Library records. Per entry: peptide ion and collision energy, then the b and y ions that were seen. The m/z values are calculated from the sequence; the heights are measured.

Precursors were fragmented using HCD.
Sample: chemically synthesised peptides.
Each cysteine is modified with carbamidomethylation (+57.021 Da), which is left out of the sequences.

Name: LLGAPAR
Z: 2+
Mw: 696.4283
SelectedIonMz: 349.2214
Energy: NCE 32
data:
  175.12: 26  # y1
  227.18: 6  # b2
  246.16: 3  # y2
  284.20: 3  # b3
  292.68: 9  # y6^2
  343.21: 12  # y3
  414.25: 4  # y4
  471.27: 100  # y5
  584.35: 38  # y6

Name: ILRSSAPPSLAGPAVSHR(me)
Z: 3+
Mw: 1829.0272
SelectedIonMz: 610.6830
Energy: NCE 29
data:
  189.13: 11  # y1
  340.70: 57  # y6^2
  363.22: 22  # b7^2
  369.21: 47  # y7^2
  404.72: 18  # y8^2
  411.75: 10  # b8^2
  413.23: 20  # y3
  455.26: 24  # b9^2
  461.27: 6  # y9^2
  511.80: 24  # b10^2
  512.29: 24  # y4
  547.32: 15  # b11^2
  575.83: 13  # b12^2
  583.33: 15  # y5
  601.84: 18  # y12^2
  628.38: 45  # b6
  680.38: 64  # y6
  737.41: 100  # y7
  808.44: 48  # y8
  909.52: 36  # b9
  921.53: 5  # y9
  1008.56: 7  # y10
  1022.60: 18  # b10
  1093.64: 20  # b11
  1105.61: 9  # y11
  1150.66: 23  # b12

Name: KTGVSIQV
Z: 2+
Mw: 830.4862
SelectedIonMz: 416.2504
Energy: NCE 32
data:
  118.09: 69  # y1
  230.15: 8  # b2
  237.14: 3  # b5^2
  246.14: 15  # y2
  287.17: 3  # b3
  386.24: 26  # b4
  473.27: 100  # b5
  586.36: 84  # b6
  714.41: 20  # b7

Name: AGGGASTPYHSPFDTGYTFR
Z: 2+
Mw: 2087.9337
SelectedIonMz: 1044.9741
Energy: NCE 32
data:
  175.12: 10  # y1
  243.11: 12  # b4
  314.15: 20  # b5
  322.19: 5  # y2
  423.24: 5  # y3
  643.32: 9  # y5
  664.31: 11  # y11^2
  744.37: 67  # y6
  745.84: 4  # y12^2
  794.36: 20  # y13^2
  844.89: 9  # y14^2
  899.40: 15  # b10
  986.43: 16  # b11
  1103.52: 100  # y9
  1190.55: 65  # y10
  1327.61: 31  # y11
  1345.58: 10  # b14
  1490.67: 8  # y12
  1587.72: 53  # y13
  1688.77: 4  # y14

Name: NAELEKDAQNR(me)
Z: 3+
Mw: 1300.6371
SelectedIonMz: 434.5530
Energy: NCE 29
data:
  186.09: 28  # b2
  189.13: 24  # y1
  303.18: 27  # y2
  315.13: 14  # b3
  373.20: 58  # y6^2
  431.24: 35  # y3
  437.72: 47  # y7^2
  494.26: 96  # y8^2
  502.27: 60  # y4
  558.79: 75  # y9^2
  594.30: 51  # y10^2
  617.30: 100  # y5
  745.40: 37  # y6
  874.44: 17  # y7

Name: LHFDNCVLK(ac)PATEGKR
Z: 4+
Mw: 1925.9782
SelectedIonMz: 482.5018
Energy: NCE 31
data:
  175.12: 6  # y1
  251.15: 10  # b2
  314.15: 8  # b5^2
  331.19: 1  # y6^2
  347.87: 1  # y9^3
  360.24: 4  # y3
  379.71: 29  # y7^2
  394.16: 6  # b6^2
  398.22: 4  # b3
  464.76: 24  # y8^2
  489.28: 3  # y4
  513.25: 6  # b4
  521.31: 10  # y9^2
  570.84: 3  # y10^2
  590.33: 10  # y5
  627.29: 11  # b5
  661.36: 10  # y6
  758.42: 100  # y7
  787.32: 20  # b6
  886.39: 3  # b7
  928.52: 3  # y8
  999.47: 1  # b8

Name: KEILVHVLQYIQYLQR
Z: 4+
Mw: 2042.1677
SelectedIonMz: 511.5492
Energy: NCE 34
data:
  175.12: 16  # y1
  208.63: 2  # y3^2
  258.14: 3  # b2
  290.17: 3  # y4^2
  303.18: 21  # y2
  360.72: 18  # b6^2
  371.23: 2  # b3
  410.26: 21  # b7^2
  416.26: 38  # y3
  466.80: 21  # b8^2
  484.31: 3  # b4
  530.83: 100  # b9^2
  579.32: 97  # y4
  583.38: 7  # b5
  612.36: 50  # b10^2
  668.90: 6  # b11^2
  707.38: 96  # y5
  720.44: 11  # b6
  732.93: 3  # b12^2
  819.51: 11  # b7
  932.59: 14  # b8
  1060.65: 14  # b9
  1223.71: 5  # b10

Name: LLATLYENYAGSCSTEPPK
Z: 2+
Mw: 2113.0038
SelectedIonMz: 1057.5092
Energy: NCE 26
data:
  147.11: 1  # y1
  227.18: 12  # b2
  244.17: 6  # y2
  298.21: 6  # b3
  341.22: 100  # y3
  399.26: 20  # b4
  470.26: 4  # y4
  512.34: 12  # b5
  571.31: 2  # y5
  675.41: 7  # b6
  801.84: 2  # y14^2
  804.45: 6  # b7
  818.37: 7  # y7
  858.38: 2  # y15^2
  905.40: 10  # y8
  908.91: 2  # y16^2
  918.49: 6  # b8
  944.43: 3  # y17^2
  962.42: 41  # y9
  1033.46: 42  # y10
  1081.56: 9  # b9
  1152.59: 5  # b10
  1196.53: 17  # y11
  1209.61: 1  # b11
  1310.57: 21  # y12
  1439.61: 20  # y13
  1602.67: 17  # y14
  1715.76: 2  # y15
  1773.80: 2  # b16

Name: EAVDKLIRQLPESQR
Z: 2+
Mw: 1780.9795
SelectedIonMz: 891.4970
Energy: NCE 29
data:
  175.12: 13  # y1
  201.09: 3  # b2
  303.18: 1  # y2
  390.21: 17  # y3
  543.28: 1  # b5
  616.30: 10  # y5
  620.36: 2  # y10^2
  656.36: 3  # b6
  684.41: 100  # y11^2
  729.39: 4  # y6
  741.92: 3  # y12^2
  769.45: 2  # b7
  826.98: 15  # y14^2
  857.45: 6  # y7
  925.55: 3  # b8
  1053.61: 1  # b9
  1166.69: 6  # b10
  1392.78: 7  # b12
  1607.88: 3  # b14

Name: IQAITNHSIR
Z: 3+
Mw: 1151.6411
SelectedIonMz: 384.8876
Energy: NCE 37
data:
  175.12: 56  # y1
  242.15: 14  # b2
  256.65: 28  # y4^2
  288.20: 16  # y2
  313.19: 7  # b3
  313.67: 10  # y5^2
  364.20: 19  # y6^2
  375.24: 61  # y3
  420.74: 4  # y7^2
  456.26: 2  # y8^2
  512.29: 51  # y4
  626.34: 46  # y5
  727.38: 100  # y6
  840.47: 22  # y7
  911.51: 7  # y8

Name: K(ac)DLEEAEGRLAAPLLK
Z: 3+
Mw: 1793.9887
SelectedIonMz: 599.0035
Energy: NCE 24
data:
  147.11: 6  # y1
  260.20: 3  # y2
  286.14: 32  # b2
  399.22: 14  # b3
  469.81: 15  # y9^2
  528.27: 6  # b4
  534.33: 5  # y10^2
  535.76: 3  # b9^2
  541.37: 1  # y5
  569.85: 19  # y11^2
  592.30: 3  # b10^2
  612.41: 2  # y6
  627.82: 2  # b11^2
  634.37: 35  # y12^2
  657.31: 3  # b5
  663.34: 5  # b12^2
  698.89: 53  # y13^2
  711.86: 4  # b13^2
  725.49: 1  # y7
  755.44: 100  # y14^2
  768.41: 5  # b14^2
  812.95: 52  # y15^2
  824.95: 2  # b15^2
  857.39: 2  # b7
  1325.67: 2  # b12

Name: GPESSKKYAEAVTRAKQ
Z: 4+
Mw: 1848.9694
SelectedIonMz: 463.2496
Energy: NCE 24
data:
  147.08: 16  # y1
  155.08: 24  # b2
  284.12: 11  # b3
  351.72: 2  # y6^2
  357.69: 7  # b7^2
  371.16: 3  # b4
  379.54: 9  # y10^3
  387.24: 7  # y7^2
  422.24: 10  # y11^3
  439.22: 7  # b8^2
  451.76: 14  # y8^2
  464.94: 4  # y12^3
  474.74: 5  # b9^2
  487.27: 20  # y9^2
  493.95: 16  # y13^3
  522.96: 69  # y14^3
  525.94: 2  # b15^3
  539.26: 2  # b10^2
  565.97: 100  # y15^3
  568.64: 27  # b16^3
  568.81: 22  # y10^2
  598.32: 5  # y16^3
  603.36: 6  # y5
  632.85: 5  # y11^2
  702.43: 2  # y6
  714.38: 4  # b7
  773.46: 2  # y7

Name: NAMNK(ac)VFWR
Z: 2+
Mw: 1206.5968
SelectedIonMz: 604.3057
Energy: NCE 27
data:
  175.12: 21  # y1
  186.09: 48  # b2
  317.13: 21  # b3
  361.20: 37  # y2
  431.17: 7  # b4
  508.27: 68  # y3
  511.77: 32  # y7^2
  547.28: 6  # y8^2
  601.28: 8  # b5
  607.34: 41  # y4
  777.44: 25  # y5
  891.48: 100  # y6
  1022.52: 78  # y7

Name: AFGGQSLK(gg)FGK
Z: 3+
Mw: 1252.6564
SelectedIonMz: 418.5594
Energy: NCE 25
data:
  147.11: 11  # y1
  204.13: 37  # y2
  219.11: 41  # b2
  276.13: 2  # b3
  351.20: 77  # y3
  353.72: 2  # y5^2
  397.23: 4  # y6^2
  461.26: 31  # y7^2
  489.77: 33  # y8^2
  518.28: 76  # y9^2
  548.25: 7  # b6
  591.82: 33  # y10^2
  593.34: 100  # y4
  706.42: 33  # y5
  793.46: 87  # y6
  921.52: 9  # y7
  978.54: 6  # y8
  1035.56: 5  # y9